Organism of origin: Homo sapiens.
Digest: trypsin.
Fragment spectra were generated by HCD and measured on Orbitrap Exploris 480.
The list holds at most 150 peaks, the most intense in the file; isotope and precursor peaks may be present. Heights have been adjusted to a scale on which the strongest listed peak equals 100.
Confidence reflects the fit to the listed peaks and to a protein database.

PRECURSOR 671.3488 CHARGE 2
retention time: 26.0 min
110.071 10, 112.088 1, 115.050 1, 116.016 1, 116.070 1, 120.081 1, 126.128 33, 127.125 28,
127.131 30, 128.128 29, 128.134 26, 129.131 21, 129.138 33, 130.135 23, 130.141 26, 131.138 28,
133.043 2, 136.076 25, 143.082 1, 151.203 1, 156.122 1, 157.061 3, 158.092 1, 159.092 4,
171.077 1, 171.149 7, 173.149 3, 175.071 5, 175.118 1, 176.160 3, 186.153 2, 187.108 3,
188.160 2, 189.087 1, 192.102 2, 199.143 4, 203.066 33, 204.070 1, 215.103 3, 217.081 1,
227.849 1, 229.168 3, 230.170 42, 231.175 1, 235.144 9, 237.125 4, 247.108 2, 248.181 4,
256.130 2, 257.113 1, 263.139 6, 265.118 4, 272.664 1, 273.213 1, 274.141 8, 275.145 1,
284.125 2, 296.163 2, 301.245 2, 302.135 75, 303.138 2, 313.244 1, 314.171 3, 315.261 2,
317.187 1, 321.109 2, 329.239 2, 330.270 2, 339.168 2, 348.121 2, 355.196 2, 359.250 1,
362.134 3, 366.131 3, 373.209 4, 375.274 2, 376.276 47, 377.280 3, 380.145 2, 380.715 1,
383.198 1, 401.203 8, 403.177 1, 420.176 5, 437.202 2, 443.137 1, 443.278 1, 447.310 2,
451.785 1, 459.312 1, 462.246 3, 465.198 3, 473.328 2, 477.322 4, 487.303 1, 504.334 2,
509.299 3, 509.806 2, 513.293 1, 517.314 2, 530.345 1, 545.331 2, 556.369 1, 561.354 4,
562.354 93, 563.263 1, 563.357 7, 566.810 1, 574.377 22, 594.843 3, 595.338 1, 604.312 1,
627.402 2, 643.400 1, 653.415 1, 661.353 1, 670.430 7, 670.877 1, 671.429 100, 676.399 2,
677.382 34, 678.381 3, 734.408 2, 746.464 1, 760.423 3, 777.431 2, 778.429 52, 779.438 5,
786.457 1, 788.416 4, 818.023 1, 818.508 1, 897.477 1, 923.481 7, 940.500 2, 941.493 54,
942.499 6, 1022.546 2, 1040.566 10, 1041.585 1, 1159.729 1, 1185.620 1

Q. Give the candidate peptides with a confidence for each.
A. {"SDVVYTDWK(tmt)": 0.99}

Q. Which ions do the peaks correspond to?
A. y_2 562.354 | b_3 302.135 | y_5 941.493 | y_4 778.429 | y_1 376.276 | tag ion 230.170 | y_3 677.382 | reporter ion 126.128 | b_2 203.066 | reporter ion 129.138 | reporter ion 127.131 | reporter ion 128.128 | reporter ion 127.125 | reporter ion 131.138 | reporter ion 128.134 | reporter ion 130.141 | imm Y 136.076 | reporter ion 130.135 | reporter ion 129.131 | y_6 1040.566 | internal-VY-CO 235.144 | a_3 274.141 | b_4 401.203 | internal-VV-CO 171.149 | y_2 isotope 563.357 | y_5-H2O 923.481 | internal-VY 263.139 | y_5 isotope 942.499 | a_2 175.071 | y_4 isotope 779.438 | internal-YT-CO 237.125 | internal-VV 199.143 | a_4 373.209 | imm W 159.092 | internal-YT 265.118 | y_3 isotope 678.381 | y_4-H2O 760.423 | internal-YTD-H2O 362.134 | y_5-H2O 2+ 462.246 | y_1 isotope 377.280 | internal-DVV 314.171 | internal-DV-CO 187.108 | internal-DV 215.103 | b_3-H2O 284.125 | internal-YT-H2O 247.108 | y_2-NH3 545.331 | b_3 isotope 303.138 | internal-YTD 380.145 | y_6-H2O 1022.546 | y_1-NH3 359.250 | b_2 isotope 204.070 | y_4-H2O 2+ 380.715 | tag ion isotope 231.175 | internal-TD 217.081 | internal-TD-CO 189.087 | a_3 isotope 275.145

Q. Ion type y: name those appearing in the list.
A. y1, y2, y3, y4, y5 and y6.

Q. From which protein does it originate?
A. Alpha-1-acid glycoprotein 1 (ORM1, P02763), residues 171 to 179.

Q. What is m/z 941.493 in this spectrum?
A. The signal at m/z 941.493 is annotated y_5: the last 5 residues (YTDWK), charge 1+.

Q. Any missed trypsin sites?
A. Missed cleavages: none.